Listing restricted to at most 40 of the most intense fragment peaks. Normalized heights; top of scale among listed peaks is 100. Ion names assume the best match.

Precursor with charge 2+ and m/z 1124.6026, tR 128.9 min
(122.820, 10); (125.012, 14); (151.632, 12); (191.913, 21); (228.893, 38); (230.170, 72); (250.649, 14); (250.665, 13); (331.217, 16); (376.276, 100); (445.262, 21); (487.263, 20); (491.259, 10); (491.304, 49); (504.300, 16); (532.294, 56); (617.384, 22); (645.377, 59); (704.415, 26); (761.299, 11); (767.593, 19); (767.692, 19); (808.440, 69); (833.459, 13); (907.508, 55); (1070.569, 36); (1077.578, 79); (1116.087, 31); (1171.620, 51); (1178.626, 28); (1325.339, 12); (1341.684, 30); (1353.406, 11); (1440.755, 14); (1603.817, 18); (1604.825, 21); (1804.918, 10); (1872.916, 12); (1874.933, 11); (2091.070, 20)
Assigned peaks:
376.276: y1 +K(tmt)
491.304: y2 +D
704.415: y4 +NV
833.459: y5 +E
1077.578: y7 +PF
1178.626: y8 +T
1341.684: y9 +Y
1440.755: y10 +V
1603.817: y11 +Y
331.217: b1 +(tmt)-T
445.262: b2 +N
532.294: b3 +S
645.377: b4 +I
808.440: b5 +Y
907.508: b6 +V
1070.569: b7 +Y
1171.620: b8 +T
1872.916: b14
504.300: a3
617.384: a4
1116.087: precursor-17^2+
230.170: intact tag
1604.825: y11 M+1
Possible identities:
1. (tmt)-TNSIYVYTPFENVDK(tmt) | 0.99
Intensity explained: 77%
Bond coverage: 12 of 14
From protein: Uncharacterized protein (BWR10_09045, A0A2A5L4I5)
Position in protein: 59-73
Protein's organism: Lacticaseibacillus rhamnosus
Observed mass: 2247.191 Da
Stretches of unproven order: P9-F10, N12-V13

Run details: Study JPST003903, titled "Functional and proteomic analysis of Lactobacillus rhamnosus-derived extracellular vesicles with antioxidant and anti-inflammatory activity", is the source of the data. Taxon: Lacticaseibacillus rhamnosus. The sample: strain: BS-Pro-8 (KCTC 15876BP); material: bacterial vesicles (extracellular vesicles and cell-derived vesicles, pooled); method: TMT 6-plex, nano-LC C18, Orbitrap Exploris 480; tmt channels: extracellular vesicles and cell-derived vesicles. Protein cleavage by trypsin. Frag. method: HCD.